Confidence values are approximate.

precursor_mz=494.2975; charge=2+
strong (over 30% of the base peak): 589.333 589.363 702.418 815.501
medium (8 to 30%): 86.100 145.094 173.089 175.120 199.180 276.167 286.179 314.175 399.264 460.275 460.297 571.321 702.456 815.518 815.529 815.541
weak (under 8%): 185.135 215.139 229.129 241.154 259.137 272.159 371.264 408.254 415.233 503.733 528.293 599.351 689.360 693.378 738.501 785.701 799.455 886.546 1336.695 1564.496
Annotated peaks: 175.120 = y1 +R | 276.167 = y2 +T | 460.297 = y4 +AL | 589.333 = y5 +E | 702.418 = y6 +I | 815.501 = y7 +L | 408.254 = y7++ | 886.546 = y8 +A | 173.089 = b2 +TA | 286.179 = b3 +L | 399.264 = b4 +I | 528.293 = b5 +E | 599.351 = b6 +A | 259.137 = y2-NH3 | 571.321 = y5-H2O | 371.264 = a4 | 215.139 = internal LT | 314.175 = internal IEA
Best candidate: TALIEALTR - 0.99
Modified residues: none
Elemental formula: C43H78N12O14
Error: +4.5 ppm
Intensity explained: 64%
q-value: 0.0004
Precursor neutral mass: 986.580 Da

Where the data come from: Sample details: organism: Helicobacter pylori. Peptides were produced with trypsin as the protease.